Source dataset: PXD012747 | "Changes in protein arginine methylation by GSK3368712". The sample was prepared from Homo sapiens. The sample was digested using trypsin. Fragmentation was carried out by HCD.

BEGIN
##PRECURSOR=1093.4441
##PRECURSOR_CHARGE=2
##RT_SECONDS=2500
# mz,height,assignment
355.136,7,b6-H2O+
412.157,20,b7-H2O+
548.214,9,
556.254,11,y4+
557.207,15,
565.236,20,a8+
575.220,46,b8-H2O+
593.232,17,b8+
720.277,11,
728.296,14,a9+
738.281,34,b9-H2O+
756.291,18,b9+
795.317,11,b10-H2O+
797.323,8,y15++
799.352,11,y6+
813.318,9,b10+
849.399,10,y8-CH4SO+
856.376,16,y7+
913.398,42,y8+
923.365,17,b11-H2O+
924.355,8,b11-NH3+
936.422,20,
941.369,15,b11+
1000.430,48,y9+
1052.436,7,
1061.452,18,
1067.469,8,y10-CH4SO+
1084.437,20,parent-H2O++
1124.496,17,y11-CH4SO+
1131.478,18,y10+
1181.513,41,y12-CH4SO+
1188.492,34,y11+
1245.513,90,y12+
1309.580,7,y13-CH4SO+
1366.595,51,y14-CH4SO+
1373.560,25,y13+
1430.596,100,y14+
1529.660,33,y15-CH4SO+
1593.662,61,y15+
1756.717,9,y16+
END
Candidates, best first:
#1 GGGGSGGYYGQGGMSGGGWR[Methyl]GM[Oxidation]Y - 99%
PTMs: methylation on R20 and oxidation on M22
Calculated monoisotopic mass: 2184.8742 Da
Precursor error: -0.2 ppm
Backbone bonds with an ion: 12 of 22
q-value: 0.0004
Protein: Heterogeneous nuclear ribonucleoprotein H3 (HNRNPH3, P31942)
Protein positions: 324-346
Precursor neutral mass: 2184.874 Da